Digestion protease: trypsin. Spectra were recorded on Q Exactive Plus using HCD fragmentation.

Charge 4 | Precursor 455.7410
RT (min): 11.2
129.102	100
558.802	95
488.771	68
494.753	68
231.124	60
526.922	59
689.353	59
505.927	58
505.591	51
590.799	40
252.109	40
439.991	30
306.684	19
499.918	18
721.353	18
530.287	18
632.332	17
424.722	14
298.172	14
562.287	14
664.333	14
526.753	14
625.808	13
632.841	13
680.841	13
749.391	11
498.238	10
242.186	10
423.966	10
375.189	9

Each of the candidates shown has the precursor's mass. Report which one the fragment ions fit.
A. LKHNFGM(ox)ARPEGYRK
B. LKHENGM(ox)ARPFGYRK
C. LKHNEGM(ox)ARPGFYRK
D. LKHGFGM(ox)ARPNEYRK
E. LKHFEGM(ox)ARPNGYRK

It's A: LKHNFGM(ox)ARPEGYRK.

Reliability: 99%
Fragment matches: y6 at 749.391, y8 2+ at 488.771, y9 2+ at 562.287, y9 3+ at 375.189, y10 2+ at 590.799, y11 2+ at 664.333, y12 2+ at 721.353, y13 3+ at 526.922, b2 at 242.186, y1-H2O at 129.102, y9-CH4SO 2+ at 530.287, y10-CH4SO 2+ at 558.802, y11-CH4SO 2+ at 632.332, y12-CH4SO 2+ at 689.353